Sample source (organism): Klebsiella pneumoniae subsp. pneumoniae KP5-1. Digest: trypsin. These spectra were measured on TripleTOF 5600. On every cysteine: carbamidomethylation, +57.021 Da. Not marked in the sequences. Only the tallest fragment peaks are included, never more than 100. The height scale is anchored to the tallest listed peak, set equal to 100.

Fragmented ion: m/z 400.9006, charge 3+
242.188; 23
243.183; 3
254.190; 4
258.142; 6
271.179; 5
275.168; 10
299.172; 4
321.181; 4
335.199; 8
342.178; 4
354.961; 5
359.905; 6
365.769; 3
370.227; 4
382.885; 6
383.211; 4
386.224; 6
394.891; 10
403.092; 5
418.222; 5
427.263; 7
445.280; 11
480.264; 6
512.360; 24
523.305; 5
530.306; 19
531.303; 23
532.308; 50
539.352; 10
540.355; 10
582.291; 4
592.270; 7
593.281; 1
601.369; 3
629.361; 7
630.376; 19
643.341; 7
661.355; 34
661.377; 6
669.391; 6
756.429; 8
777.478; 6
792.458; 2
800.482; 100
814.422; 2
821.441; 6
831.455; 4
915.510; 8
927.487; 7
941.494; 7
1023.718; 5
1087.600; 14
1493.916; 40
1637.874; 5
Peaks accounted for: y2 at 275.168 | y4 at 445.280 | y5 at 532.308 | y6 at 661.355 | y8 at 831.455 | y9^2 at 480.264 | y10 at 1087.600 | b2 at 242.188 | b4 at 427.263 | b5 at 540.355 | b6 at 669.391 | b6^2 at 335.199 | b7 at 756.429 | y2-NH3 at 258.142 | y6-H2O at 643.341 | y8-NH3 at 814.422 | y9-H2O at 941.494 | b5-NH3 at 523.305 | a5 at 512.360 | precursor-H2O^3 at 394.891 | internal QGI at 299.172
ID: LKQGIESAVQK - confident
Molecular formula: C52H93N15O17
Monoisotopic mass: 1199.6874 Da
Precursor mass error: -6.2 ppm
Backbone bonds with an ion: 8 of 10
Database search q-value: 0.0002
Protein: Nucleotide-binding protein KPN78578_03700 (KPN78578_03700, A6T5G0)
Residues: 98-108